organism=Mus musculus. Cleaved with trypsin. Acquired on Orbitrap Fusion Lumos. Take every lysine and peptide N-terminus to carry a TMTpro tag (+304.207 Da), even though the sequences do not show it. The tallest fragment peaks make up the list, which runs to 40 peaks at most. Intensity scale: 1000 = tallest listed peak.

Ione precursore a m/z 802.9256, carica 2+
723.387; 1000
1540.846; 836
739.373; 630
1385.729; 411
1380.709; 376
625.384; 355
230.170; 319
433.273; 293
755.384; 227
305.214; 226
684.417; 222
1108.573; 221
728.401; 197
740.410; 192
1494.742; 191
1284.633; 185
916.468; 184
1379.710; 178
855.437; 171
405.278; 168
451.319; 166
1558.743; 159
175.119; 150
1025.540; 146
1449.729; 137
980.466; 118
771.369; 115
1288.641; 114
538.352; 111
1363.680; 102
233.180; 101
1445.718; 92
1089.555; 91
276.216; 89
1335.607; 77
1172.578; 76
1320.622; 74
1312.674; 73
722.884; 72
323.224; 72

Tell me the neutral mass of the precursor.
Neutral mass: 1603.837 Da; formula: (m/z − 1.00728) × 2.

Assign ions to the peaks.
305.214 [cleaved tag], 405.278 [a1], 433.273 [b1], 451.319 [y1], 538.352 [y2], 625.384 [y3], 723.387 [y4-NH3], 740.410 [y4], 855.437 [y5], 916.468 [b6-CH4SO], 980.466 [b6], 1025.540 [y7], 1108.573 [y8-CH4SO], 1172.578 [y8]

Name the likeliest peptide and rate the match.
1. QM[Oxidation]GIDDSSK [0.99]

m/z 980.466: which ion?
Peak m/z 980.466 -> b6: the first 6 residues (QMGIDD), charge 1+.

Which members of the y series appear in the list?
y1, y2, y3, y4, y5, y7 and y8.

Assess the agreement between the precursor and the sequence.
Theory gives m/z 802.9259; the error is then -0.4 ppm.

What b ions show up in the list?
b1 and b6.